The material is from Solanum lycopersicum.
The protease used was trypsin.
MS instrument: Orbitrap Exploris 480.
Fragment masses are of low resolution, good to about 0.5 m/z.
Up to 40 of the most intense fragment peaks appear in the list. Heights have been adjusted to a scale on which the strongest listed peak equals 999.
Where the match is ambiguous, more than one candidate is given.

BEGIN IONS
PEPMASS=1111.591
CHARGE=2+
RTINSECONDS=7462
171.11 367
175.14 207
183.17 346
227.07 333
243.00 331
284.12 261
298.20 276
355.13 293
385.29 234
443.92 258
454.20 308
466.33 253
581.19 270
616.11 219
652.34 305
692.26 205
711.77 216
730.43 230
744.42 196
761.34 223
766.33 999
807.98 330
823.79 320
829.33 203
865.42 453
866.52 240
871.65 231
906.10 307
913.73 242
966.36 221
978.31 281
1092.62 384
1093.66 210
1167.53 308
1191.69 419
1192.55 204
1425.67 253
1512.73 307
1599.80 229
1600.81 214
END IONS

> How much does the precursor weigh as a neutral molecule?
With 1.00728 as the proton mass, (m/z − 1.00728) × 2 = 2221.167 Da.

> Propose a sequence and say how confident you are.
GLIEPISSSFVNLVNADFTAK [very high, 99%]

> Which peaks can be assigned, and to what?
171.11,b2
284.12,b3
385.29,a4
466.33,y4
581.19,y5
652.34,y6
692.26,b7-H2O
766.33,y7
865.42,y8
978.31,y9
1092.62,y10
1093.66,y10 M+1
1191.69,y11
1192.55,y11 M+1
1425.67,y13
1512.73,y14
1599.80,y15
1600.81,y15 M+1